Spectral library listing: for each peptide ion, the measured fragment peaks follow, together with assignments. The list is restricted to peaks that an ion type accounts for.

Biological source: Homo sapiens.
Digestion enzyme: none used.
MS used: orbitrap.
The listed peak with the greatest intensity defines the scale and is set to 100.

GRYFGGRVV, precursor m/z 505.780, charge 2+
112.087, Intensität 3 <Imm-R-NH3>
118.086, Intensität 9 <y(1)>
120.081, Intensität 9 <Imm-F>
136.076, Intensität 24 <Imm-Y>
197.103, Intensität 19 <b(2)-NH3>
214.130, Intensität 6 <b(2)>
217.155, Intensität 2 <y(2)>
271.151, Intensität 2 <internal GGR>
360.167, Intensität 7 <b(3)-NH3>
389.192, Intensität 2 <b(7)-NH3^2+>
468.757, Intensität 4 <y(8)-NH3^2+>
487.299, Intensität 16 <y(5)>
496.266, Intensität 3 <a(4)>
524.261, Intensität 3 <b(4)>
553.289, Intensität 1 <a(5)>
581.283, Intensität 5 <b(5)>
634.367, Intensität 21 <y(6)>
638.305, Intensität 4 <b(6)>
777.379, Intensität 18 <b(7)-NH3>
794.405, Intensität 16 <b(7)>
797.431, Intensität 27 <y(7)>
876.445, Intensität 2 <b(8)-NH3>
1010.553, Intensität 100 <parent>
Chance of being right: 99%

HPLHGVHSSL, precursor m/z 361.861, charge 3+
110.071, Intensität 100 <Imm-H>
132.102, Intensität 7 <y(1)>
147.076, Intensität 2 <internal SS-CO>
157.061, Intensität 2 <internal SS-H2O>
175.071, Intensität 2 <internal SS>
183.149, Intensität 6 <internal PL-CO>
195.088, Intensität 2 <internal HG>
207.088, Intensität 2 <internal HS-H2O>
209.140, Intensität 1 <internal VH-CO>
211.144, Intensität 2 <internal PL>
219.134, Intensität 5 <y(2)>
225.099, Intensität 2 <internal HS>
235.119, Intensität 9 <b(2)>
237.135, Intensität 1 <internal VH>
243.135, Intensität 5 <b(4)^2+>
271.645, Intensität 2 <b(5)^2+>
294.157, Intensität 5 <internal HGV>
308.172, Intensität 2 <internal LHG>
321.179, Intensität 2 <b(6)^2+>
330.193, Intensität 13 <b(3)-H2O>
348.203, Intensität 6 <b(3)>
368.691, Intensität 1 <y(7)^2+>
405.225, Intensität 3 <internal PLHG>
407.241, Intensität 1 <internal LHGV>
424.220, Intensität 2 <b(8)-H2O^2+>
431.215, Intensität 2 <internal HGVH>
443.225, Intensität 2 <y(4)>
504.293, Intensität 5 <internal PLHGV>
542.286, Intensität 4 <b(5)>
613.357, Intensität 8 <a(6)>
623.340, Intensität 7 <b(6)-H2O>
641.352, Intensität 14 <b(6)>
736.374, Intensität 1 <y(7)>
750.415, Intensität 29 <a(7)>
778.410, Intensität 6 <b(7)>
Chance of being right: 99%

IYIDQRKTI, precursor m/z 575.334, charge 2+
112.087, Intensität 7 <Imm-R-NH3>
132.102, Intensität 4 <y(1)>
136.076, Intensität 100 <Imm-Y>
249.160, Intensität 47 <a(2)>
277.155, Intensität 13 <b(2)>
357.176, Intensität 7 <internal IDQ>
413.262, Intensität 2 <internal QRK>
437.261, Intensität 3 <y(7)^2+>
627.395, Intensität 4 <y(5)-H2O>
628.376, Intensität 4 <y(5)-NH3>
645.404, Intensität 54 <y(5)>
742.419, Intensität 5 <y(6)-H2O>
743.407, Intensität 5 <y(6)-NH3>
760.432, Intensität 48 <y(6)>
855.504, Intensität 2 <y(7)-H2O>
856.494, Intensität 3 <y(7)-NH3>
873.516, Intensität 53 <y(7)>
1018.571, Intensität 5 <b(8)>
1036.579, Intensität 50 <y(8)>
Chance of being right: 99%

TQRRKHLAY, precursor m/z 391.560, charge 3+
110.071, Intensität 19 <Imm-H>
136.076, Intensität 45 <Imm-Y>
182.081, Intensität 41 <y(1)>
230.114, Intensität 2 <b(2)>
253.118, Intensität 5 <y(2)>
335.709, Intensität 4 <b(5)^2+>
386.213, Intensität 2 <b(3)>
452.267, Intensität 7 <b(7)-NH3^2+>
542.315, Intensität 8 <b(4)>
653.384, Intensität 4 <b(5)-NH3>
670.412, Intensität 4 <b(5)>
779.474, Intensität 43 <a(6)>
789.458, Intensität 33 <b(6)-H2O>
807.469, Intensität 28 <b(6)>
892.558, Intensität 100 <a(7)>
920.551, Intensität 18 <b(7)>
963.596, Intensität 94 <a(8)>
991.590, Intensität 13 <b(8)>
Chance of being right: 99%

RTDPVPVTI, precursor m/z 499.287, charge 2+
132.102, Intensität 16 <y(1)>
169.134, Intensität 24 <internal PV-CO>
197.128, Intensität 19 <internal PV>
201.123, Intensität 4 <internal VT>
215.139, Intensität 7 <y(2)-H2O>
233.150, Intensität 32 <y(2)>
258.155, Intensität 2 <b(2)>
280.166, Intensität 4 <internal PVT-H2O>
298.176, Intensität 9 <internal PVT>
314.208, Intensität 4 <y(3)-H2O>
356.157, Intensität 7 <b(3)-NH3>
373.183, Intensität 81 <b(3)>
470.236, Intensität 19 <b(4)>
541.309, Intensität 54 <a(5)>
552.278, Intensität 4 <b(5)-NH3>
569.304, Intensität 100 <b(5)>
666.355, Intensität 4 <b(6)>
737.430, Intensität 60 <a(7)>
765.425, Intensität 29 <b(7)>
838.478, Intensität 6 <a(8)>
848.463, Intensität 5 <b(8)-H2O>
866.474, Intensität 3 <b(8)>
Chance of being right: 99%